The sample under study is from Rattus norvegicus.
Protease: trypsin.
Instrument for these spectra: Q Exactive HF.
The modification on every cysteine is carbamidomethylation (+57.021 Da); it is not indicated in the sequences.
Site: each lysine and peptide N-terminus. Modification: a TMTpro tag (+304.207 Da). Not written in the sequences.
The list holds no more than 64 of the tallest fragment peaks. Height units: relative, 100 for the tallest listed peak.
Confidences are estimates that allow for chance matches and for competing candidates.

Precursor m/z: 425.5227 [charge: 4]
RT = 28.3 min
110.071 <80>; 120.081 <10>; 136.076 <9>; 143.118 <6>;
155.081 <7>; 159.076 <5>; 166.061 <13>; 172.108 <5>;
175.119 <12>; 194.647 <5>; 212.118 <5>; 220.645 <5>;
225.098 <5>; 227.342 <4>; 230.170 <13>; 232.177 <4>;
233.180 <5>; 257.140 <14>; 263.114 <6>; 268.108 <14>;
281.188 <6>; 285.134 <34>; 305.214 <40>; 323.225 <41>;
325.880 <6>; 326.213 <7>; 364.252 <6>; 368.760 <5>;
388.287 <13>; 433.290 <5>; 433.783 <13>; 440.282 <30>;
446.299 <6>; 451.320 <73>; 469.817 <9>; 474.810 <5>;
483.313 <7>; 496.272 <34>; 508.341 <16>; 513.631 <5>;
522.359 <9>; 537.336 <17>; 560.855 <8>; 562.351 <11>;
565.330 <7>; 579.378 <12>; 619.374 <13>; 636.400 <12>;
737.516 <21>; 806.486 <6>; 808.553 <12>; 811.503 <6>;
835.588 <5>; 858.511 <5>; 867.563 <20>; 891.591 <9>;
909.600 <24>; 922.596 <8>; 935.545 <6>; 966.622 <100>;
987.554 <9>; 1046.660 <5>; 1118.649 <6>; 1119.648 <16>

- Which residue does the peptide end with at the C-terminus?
  It is lysine (K).

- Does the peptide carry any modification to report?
  No, none.

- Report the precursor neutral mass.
  1698.062 Da [(m/z − 1.00728) × 4].

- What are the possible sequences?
  - KATGPGQK (99%)

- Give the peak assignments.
  b4 = 966.622; y1 = 451.320; whole tag = 305.214; b3 = 909.600; b1 = 737.516; y3-NH3 = 619.374; y2 = 579.378; y3 = 636.400; b2 = 808.553; y2-NH3 = 562.351; b3-H2O = 891.591; b6++ = 560.855; b3-H2O++ = 446.299; b4-H2O++ = 474.810

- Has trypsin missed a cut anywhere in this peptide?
  Missed cleavage count: 1; located after K1.

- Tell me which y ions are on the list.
  y1, y2 and y3.